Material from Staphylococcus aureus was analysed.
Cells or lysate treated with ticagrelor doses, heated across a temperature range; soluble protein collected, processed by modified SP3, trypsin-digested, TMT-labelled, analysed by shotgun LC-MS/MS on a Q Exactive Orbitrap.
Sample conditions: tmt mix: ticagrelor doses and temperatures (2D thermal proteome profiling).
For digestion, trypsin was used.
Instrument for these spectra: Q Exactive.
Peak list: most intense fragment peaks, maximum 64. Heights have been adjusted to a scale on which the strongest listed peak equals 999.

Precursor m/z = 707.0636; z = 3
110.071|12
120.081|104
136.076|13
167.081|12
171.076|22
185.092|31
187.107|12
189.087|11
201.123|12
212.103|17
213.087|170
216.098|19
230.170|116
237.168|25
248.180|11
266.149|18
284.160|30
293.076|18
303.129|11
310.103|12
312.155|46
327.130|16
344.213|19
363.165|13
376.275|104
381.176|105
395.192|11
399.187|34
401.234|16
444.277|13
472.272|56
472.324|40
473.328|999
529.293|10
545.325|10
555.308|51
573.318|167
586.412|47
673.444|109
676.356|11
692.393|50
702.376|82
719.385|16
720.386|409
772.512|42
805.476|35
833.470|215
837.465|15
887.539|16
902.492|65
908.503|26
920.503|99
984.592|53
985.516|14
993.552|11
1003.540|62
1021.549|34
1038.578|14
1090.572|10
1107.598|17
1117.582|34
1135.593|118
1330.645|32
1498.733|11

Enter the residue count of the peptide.
Residues: 16.

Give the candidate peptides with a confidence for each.
[TMT6plex]-NGATFISTNPDVSIPK[TMT6plex] (prob. 99%)

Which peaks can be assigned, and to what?
- y1, 376.275
- y2, 473.328
- y2²⁺, 237.168
- y3, 586.412
- y4, 673.444
- y5, 772.512
- y6, 887.539
- y6²⁺, 444.277
- y7, 984.592
- b1, 344.213
- b2, 401.234
- b3, 472.272
- b4, 573.318
- b5, 720.386
- b6, 833.470
- b7, 920.503
- b8, 1021.549
- b9, 1135.593
- b4-H2O, 555.308
- b5-H2O, 702.376
- b7-H2O, 902.492
- b8-H2O, 1003.540
- b9-H2O, 1117.582
- b11-NH3, 1330.645
- a4, 545.325
- a5, 692.393
- a6, 805.476
- a8, 993.552
- a9, 1107.598
- int(ST-H2O), 171.076
- int(PD-CO), 185.092
- int(VS), 187.107
- int(ST), 189.087
- int(IS), 201.123
- int(NP), 212.103
- int(PD), 213.087
- int(TN), 216.098
- int(STN), 303.129
- int(PDV), 312.155
- int(NPD), 327.130
- int(PDVS), 399.187
- Imm-F, 120.081
- intact tag, 230.170

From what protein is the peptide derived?
Acid sugar phosphatase (nagD, Q99VE8), residues 139 to 154.

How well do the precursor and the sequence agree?
Against the calculated m/z of 707.0648, the error is -1.7 ppm.

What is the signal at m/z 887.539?
m/z 887.539: y6, the last 6 residues (DVSIPK), charge 1+.